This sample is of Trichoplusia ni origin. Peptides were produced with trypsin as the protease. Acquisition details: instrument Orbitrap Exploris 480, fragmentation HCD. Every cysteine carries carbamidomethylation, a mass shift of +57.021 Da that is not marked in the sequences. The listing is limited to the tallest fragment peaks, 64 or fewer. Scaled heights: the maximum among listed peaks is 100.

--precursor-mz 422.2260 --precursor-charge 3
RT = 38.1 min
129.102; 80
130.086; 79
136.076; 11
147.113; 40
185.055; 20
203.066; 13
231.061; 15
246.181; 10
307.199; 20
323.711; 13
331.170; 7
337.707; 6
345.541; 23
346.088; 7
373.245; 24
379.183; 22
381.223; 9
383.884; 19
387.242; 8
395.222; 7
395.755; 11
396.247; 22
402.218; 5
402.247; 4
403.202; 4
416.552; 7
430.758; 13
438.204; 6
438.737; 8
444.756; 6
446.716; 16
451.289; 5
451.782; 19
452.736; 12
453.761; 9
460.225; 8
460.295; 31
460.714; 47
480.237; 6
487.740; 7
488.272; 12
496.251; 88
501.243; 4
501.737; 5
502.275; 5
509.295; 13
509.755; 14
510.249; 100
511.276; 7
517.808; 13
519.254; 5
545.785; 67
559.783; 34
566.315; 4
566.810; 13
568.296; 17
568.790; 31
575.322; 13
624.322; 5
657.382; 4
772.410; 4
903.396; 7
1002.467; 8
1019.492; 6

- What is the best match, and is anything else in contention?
  DDDVRRYVVK (99%)

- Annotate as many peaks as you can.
  m/z 129.102: y1-H2O
m/z 130.086: y1-NH3
m/z 136.076: imm(Y)
m/z 147.113: y1
m/z 203.066: a2
m/z 231.061: b2
m/z 246.181: y2
m/z 307.199: y7³⁺
m/z 345.541: y8³⁺
m/z 346.088: b3
m/z 379.183: b6²⁺
m/z 383.884: y9³⁺
m/z 402.247: y6-NH3²⁺
m/z 416.552: precursor-NH3³⁺
m/z 451.782: y7-NH3²⁺
m/z 460.295: y7²⁺
m/z 460.714: b7²⁺
m/z 501.243: b8-H2O²⁺
m/z 501.737: b8-NH3²⁺
m/z 509.295: y8-NH3²⁺
m/z 510.249: b8²⁺
m/z 517.808: y8²⁺
m/z 559.783: b9²⁺
m/z 566.315: y9-H2O²⁺
m/z 566.810: y9-NH3²⁺
m/z 575.322: y9²⁺
m/z 903.396: b7-NH3
m/z 1002.467: b8-NH3
m/z 1019.492: b8